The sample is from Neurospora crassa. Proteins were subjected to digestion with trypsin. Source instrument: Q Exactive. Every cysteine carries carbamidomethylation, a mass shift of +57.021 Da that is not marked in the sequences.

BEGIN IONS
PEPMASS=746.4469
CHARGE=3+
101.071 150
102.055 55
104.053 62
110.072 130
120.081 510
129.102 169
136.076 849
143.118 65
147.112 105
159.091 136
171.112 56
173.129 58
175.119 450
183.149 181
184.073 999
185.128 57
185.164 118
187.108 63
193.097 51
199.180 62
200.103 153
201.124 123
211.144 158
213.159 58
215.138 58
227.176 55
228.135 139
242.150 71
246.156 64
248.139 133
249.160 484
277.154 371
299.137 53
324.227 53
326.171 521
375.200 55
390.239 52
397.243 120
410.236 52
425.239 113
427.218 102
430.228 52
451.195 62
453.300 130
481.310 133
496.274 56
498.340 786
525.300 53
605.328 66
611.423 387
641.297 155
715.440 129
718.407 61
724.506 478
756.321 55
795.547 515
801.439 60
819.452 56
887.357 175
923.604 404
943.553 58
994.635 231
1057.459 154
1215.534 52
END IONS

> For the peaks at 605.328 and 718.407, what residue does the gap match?
The interval measures 113.079 and matches leucine or isoleucine (L/I), residue mass 113.084.

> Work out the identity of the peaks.
175.119 y1
498.340 y4
611.423 y5
724.506 y6
795.547 y7
923.604 y8
994.635 y9
277.154 b2
390.239 b3
605.328 b6
718.407 b7
819.452 b8
481.310 y4-NH3
801.439 b8-H2O
249.160 a2
143.118 int VA-CO
171.112 int VA
173.129 int LS-CO
183.149 int PL-CO
185.128 int AL
199.180 int LL-CO
200.103 int AQ
201.124 int LS
211.144 int PL
215.138 int LT
227.176 int LL
242.150 int GAL
324.227 int LLP
326.171 int PLD
425.239 int PLDV
427.218 int TPLD
496.274 int PLDVA
101.071 immonium Q
136.076 immonium Y

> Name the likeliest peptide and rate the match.
LYLSGALTPLDVAQALLPLIR, 99%

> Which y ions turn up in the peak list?
y1, y4, y5, y6, y7, y8 and y9.

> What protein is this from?
N-acylethanolamine amidohydrolase (NCU04092, Q7RWL7), residues 137 to 157.

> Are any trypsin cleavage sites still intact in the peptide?
Zero missed sites.

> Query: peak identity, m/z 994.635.
That peak, m/z 994.635, is y9: the last 9 residues (AQALLPLIR), charge 1+.